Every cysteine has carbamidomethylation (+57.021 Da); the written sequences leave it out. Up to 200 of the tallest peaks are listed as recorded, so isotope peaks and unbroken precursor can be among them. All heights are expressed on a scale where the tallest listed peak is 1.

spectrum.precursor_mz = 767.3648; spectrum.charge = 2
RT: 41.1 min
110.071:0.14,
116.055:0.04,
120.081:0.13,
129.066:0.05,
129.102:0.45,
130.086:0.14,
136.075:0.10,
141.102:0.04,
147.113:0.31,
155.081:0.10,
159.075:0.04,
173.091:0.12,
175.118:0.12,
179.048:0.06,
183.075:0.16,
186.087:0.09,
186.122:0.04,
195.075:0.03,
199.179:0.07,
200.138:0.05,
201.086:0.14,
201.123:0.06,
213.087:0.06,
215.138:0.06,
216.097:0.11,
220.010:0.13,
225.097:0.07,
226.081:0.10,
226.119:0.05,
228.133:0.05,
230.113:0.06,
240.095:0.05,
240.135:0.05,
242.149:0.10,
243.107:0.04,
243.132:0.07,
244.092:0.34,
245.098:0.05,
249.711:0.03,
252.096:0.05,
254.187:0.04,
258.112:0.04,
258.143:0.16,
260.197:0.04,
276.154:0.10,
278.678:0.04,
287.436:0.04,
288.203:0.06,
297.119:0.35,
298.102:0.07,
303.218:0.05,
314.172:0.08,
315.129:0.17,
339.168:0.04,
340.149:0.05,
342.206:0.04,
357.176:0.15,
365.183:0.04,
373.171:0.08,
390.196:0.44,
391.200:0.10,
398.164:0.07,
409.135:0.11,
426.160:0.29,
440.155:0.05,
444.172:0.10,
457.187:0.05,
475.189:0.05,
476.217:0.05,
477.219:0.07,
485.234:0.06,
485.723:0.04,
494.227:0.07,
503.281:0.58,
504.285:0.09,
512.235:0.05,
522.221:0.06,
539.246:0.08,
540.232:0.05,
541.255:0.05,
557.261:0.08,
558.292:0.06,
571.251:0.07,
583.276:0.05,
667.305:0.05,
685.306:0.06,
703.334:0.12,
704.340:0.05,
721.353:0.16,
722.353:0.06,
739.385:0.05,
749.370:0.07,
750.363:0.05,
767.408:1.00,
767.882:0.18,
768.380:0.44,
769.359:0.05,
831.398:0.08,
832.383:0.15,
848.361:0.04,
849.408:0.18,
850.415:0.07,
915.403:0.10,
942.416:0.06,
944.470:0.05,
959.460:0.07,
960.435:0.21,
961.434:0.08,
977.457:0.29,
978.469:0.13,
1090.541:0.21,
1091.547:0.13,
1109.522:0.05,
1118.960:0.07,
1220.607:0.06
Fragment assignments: {"129.10": "y1-H2O", "130.09": "y1-NH3", "147.11": "y1", "173.09": "a2", "183.08": "b2-H2O", "186.09": "int AN", "200.14": "int IN-CO", "201.09": "b2", "215.14": "int EL-CO", "216.10": "int NE-CO", "226.08": "int NE-H2O", "228.13": "int IN", "242.15": "int LQ", "243.13": "int EL", "244.09": "int NE", "245.10": "int NE iso1", "258.14": "y2-H2O", "276.15": "y2", "297.12": "b3-H2O", "298.10": "b3-NH3", "315.13": "b3", "339.17": "int NEL-H2O", "357.18": "int NEL", "373.17": "y3-NH3", "390.20": "y3", "391.20": "y3 iso1", "426.16": "b4-H2O", "444.17": "b4", "475.19": "int QQW(+31.99)", "485.23": "int NELQ", "503.28": "y4", "504.29": "y4 iso1", "539.25": "b5-H2O", "540.23": "b5-NH3", "557.26": "b5", "667.31": "b6-H2O", "685.31": "b6", "703.33": "y5-H2O", "704.34": "y5-H2O iso1", "721.35": "y5", "722.35": "y5 iso1", "831.40": "y6-H2O", "832.38": "y6-NH3", "849.41": "y6", "850.42": "y6 iso1", "959.46": "y7-H2O", "960.44": "y7-NH3", "961.43": "y7-NH3 iso1", "977.46": "y7", "978.47": "y7 iso1", "1090.54": "y8", "1091.55": "y8 iso1"}
Leading candidate: EANELQQW(+31.99)INEK - fairly confident, 90%
Modifications: dioxidation on W8 | Monoisotopic mass: 1532.7107 Da | Mass error: +2.8 ppm | Organism: Homo sapiens | Neutral mass: 1532.715 Da | Residues whose order the peaks leave open: E1-A2

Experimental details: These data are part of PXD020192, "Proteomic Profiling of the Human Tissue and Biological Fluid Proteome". Organism of origin: Homo sapiens. Conditions of this sample: material: medulla oblongata; clinical group: normal. The digest was prepared with trypsin. Which instrument and fragmentation? Q Exactive HF and HCD.